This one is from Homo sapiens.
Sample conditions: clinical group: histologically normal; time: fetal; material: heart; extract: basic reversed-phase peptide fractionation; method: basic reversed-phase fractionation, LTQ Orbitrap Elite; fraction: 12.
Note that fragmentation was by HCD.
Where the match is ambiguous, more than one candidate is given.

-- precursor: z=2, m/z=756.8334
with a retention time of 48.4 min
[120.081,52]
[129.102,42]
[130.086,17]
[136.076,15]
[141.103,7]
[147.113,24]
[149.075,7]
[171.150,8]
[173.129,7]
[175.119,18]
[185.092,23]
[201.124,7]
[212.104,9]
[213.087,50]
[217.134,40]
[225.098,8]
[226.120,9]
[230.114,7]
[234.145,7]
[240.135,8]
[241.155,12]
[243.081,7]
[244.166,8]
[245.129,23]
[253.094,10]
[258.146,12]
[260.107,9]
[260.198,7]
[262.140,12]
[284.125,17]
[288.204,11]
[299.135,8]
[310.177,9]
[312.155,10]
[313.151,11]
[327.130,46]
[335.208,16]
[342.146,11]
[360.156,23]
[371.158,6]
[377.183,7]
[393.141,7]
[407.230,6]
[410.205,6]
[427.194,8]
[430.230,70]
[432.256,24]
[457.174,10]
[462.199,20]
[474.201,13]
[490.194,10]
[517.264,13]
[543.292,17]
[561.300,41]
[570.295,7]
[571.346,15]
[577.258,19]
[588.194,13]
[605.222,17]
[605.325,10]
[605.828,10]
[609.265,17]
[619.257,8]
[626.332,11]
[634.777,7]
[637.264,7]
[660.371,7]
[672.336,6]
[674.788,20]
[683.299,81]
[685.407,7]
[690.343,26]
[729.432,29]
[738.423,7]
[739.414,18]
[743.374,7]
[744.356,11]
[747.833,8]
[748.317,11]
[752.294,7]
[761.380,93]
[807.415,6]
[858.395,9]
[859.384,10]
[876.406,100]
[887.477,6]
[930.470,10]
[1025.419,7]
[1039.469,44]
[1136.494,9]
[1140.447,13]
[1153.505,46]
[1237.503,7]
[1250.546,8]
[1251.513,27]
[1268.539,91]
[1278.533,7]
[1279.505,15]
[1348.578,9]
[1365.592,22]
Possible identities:
1. FPDNYDAEEREK | secure
PTMs: none
Molecular formula: C65H93N17O25
Mass error: -0.4 ppm
Explained intensity: 66%
Backbone bonds with an ion: 11 of 11
Taxon: Homo sapiens
Observed mass: 1511.652 Da
Residues the ladder does not order: none
Matched peaks: 120.08 immonium F, 129.10 y1-H2O+, 130.09 y1-NH3+, 136.08 immonium Y, 147.11 y1+, 185.09 internal PD-CO, 213.09 internal PD, 217.13 a2+, 245.13 b2+, 258.15 y2-H2O+, 327.13 internal PDN, 342.15 b3-H2O+, 360.16 b3+, 393.14 internal DNY, 432.26 y3+, 457.17 b4-NH3+, 474.20 b4+, 490.19 internal PDNY, 543.29 y4-H2O+, 561.30 y4+, 577.26 y9++, 605.22 internal PDNYD, 609.27 a5+, 619.26 b10++, 634.78 y10++, 637.26 b5+, 672.34 y5-H2O+, 683.30 y11++, 690.34 y5+, 743.37 y6-H2O+, 744.36 y6-NH3+, 747.83 p-H2O++, 748.32 p-NH3++, 752.29 b6+, 761.38 y6+, 858.40 y7-H2O+, 859.38 y7-NH3+, 876.41 y7+, 1039.47 y8+, 1136.49 y9-NH3+, 1153.51 y9+, 1237.50 b10+, 1251.51 y10-NH3+, 1268.54 y10+, 1348.58 y11-NH3+, 1365.59 y11+